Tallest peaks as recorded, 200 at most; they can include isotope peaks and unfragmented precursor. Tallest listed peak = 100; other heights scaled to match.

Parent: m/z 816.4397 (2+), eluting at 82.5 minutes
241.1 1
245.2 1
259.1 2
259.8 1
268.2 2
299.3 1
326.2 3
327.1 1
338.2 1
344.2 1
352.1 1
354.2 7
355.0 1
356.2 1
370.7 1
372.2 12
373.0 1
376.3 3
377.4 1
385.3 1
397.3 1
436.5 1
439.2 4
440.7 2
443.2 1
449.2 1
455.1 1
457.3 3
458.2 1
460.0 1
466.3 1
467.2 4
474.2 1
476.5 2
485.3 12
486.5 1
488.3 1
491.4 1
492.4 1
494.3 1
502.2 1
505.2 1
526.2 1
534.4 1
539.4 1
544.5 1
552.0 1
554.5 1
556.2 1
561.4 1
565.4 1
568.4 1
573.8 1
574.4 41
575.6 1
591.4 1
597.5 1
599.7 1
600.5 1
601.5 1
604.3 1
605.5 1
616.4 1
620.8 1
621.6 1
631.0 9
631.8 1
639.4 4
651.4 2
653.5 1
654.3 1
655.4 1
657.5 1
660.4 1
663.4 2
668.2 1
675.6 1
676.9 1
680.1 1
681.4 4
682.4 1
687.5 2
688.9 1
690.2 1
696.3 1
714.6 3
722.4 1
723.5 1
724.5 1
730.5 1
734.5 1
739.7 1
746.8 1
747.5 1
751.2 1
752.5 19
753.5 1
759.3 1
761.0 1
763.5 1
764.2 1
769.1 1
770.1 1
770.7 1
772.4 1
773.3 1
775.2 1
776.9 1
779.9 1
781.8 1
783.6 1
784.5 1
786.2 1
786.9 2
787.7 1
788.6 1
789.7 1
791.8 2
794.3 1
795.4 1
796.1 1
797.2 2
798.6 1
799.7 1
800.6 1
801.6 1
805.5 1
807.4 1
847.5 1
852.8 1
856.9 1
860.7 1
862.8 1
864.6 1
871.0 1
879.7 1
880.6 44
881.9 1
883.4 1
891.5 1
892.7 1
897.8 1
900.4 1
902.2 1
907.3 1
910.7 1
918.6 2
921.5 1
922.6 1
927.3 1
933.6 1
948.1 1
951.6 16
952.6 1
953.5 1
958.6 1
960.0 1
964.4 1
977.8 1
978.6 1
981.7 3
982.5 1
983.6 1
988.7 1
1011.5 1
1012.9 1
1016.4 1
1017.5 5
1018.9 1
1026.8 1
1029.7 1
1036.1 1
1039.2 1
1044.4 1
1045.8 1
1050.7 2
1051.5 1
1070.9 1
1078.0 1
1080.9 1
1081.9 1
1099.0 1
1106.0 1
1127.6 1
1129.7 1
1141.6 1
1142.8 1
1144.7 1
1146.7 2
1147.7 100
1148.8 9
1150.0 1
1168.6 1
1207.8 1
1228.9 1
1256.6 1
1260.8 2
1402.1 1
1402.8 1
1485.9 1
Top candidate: EEIIPVAPEYDK[+229.1629] (prob. 99%)
Elemental formula: C72[13C]4H119N14[15N]O24 | Theoretical neutral mass: 1630.8657 Da | Intensity explained: 72% | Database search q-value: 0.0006 | Taxon: Mus musculus | Order not fixed by the main ion series: P8-D11
Peaks accounted for:
b2 259.1
b3-18 354.2
b3-18 isotope 355.0
b3 372.2
y1 376.3
y1 isotope 377.4
a4 457.3
b4-18 467.2
b4 485.3
y8^2+ 574.4
y9^2+ 631.0
b6 681.4
b6 isotope 682.4
y10^2+ 687.5
b7 752.5
b7 isotope 753.5
y5 880.6
y6 951.6
y6 isotope 952.6
y7 1050.7
y7 isotope 1051.5
y8 1147.7
y8 isotope 1148.8

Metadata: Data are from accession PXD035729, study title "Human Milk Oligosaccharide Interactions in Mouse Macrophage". The sample is from Mus musculus. Sample conditions: strain: RAW 264.7; material: macrophage cells; extract: streptavidin enrichment of probe-crosslinked proteins. The protease used was trypsin. Note that fragmentation was by CID. Fragment tolerance: 0.5 m/z.